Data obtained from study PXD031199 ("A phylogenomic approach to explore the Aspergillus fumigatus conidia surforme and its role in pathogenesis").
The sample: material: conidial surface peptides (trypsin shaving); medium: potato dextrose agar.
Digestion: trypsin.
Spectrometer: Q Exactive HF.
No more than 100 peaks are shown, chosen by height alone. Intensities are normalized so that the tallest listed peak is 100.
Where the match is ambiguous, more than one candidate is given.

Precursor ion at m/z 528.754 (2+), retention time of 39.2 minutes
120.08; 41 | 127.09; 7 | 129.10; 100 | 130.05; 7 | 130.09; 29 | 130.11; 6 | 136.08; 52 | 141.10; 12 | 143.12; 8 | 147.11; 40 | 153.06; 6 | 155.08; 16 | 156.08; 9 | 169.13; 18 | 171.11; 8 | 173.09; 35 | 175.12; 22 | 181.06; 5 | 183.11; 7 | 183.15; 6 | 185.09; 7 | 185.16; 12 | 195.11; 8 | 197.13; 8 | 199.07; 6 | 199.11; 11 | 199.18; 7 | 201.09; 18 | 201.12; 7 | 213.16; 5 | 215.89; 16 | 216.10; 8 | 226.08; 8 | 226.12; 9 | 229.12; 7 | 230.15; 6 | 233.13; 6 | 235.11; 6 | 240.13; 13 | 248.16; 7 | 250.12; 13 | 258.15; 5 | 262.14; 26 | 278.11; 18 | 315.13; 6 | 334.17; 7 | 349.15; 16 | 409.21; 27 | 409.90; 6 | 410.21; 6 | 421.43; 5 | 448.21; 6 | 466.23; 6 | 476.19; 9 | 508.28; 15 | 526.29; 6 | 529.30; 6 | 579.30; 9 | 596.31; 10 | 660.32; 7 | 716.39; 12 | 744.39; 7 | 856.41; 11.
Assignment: AENYAVFDK
ID confidence: 99%
Next best: n/a
Calculated monoisotopic mass: 1055.4924 Da; Share of listed intensity explained: 52%; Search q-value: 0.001; Specificity: one end was not made by the enzyme; Order taken from the database: A1-E2
Assigned peaks:
- 147.11: y1
- 262.14: y2
- 409.21: y3
- 508.28: y4
- 579.30: y5
- 856.41: y7
- 201.09: b2
- 315.13: b3
- 129.10: y1-H2O
- 130.09: y1-NH3
- 173.09: a2
- 334.17: int(YAV)
- 349.15: int(NYA)
- 120.08: imm(F)
- 136.08: imm(Y)
- 130.11: y1-H2O iso1
- 410.21: y3 iso1